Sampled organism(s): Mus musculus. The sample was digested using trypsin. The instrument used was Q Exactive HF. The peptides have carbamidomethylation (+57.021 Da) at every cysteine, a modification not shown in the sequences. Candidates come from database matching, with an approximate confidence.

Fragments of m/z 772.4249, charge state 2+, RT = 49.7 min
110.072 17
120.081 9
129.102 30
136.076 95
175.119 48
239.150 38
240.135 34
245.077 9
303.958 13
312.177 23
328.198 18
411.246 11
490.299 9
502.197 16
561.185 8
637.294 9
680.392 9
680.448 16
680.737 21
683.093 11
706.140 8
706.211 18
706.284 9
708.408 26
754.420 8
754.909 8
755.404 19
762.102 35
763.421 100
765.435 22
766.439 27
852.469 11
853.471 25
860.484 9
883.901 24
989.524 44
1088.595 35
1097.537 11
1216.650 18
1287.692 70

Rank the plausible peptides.
QKAQVEQELTTLR - almost certain

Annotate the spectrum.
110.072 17 ?
120.081 9 ?
129.102 30 ?
136.076 95 ?
175.119 48 y1
239.150 38 b2-H2O
240.135 34 b2-NH3
245.077 9 ?
303.958 13 ?
312.177 23 ?
328.198 18 b3
411.246 11 ?
490.299 9 y4
502.197 16 ?
561.185 8 ?
637.294 9 ?
680.392 9 ?
680.448 16 ?
680.737 21 ?
683.093 11 ?
706.140 8 ?
706.211 18 ?
706.284 9 ?
708.408 26 ?
754.420 8 ?
754.909 8 ?
755.404 19 ?
762.102 35 ?
763.421 100 precursor-H2O²⁺
765.435 22 ?
766.439 27 ?
852.469 11 ?
853.471 25 ?
860.484 9 y7
883.901 24 ?
989.524 44 y8
1088.595 35 y9
1097.537 11 ?
1216.650 18 y10
1287.692 70 y11

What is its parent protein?
Plectin (Plec, Q9QXS1), residues 2325 to 2337.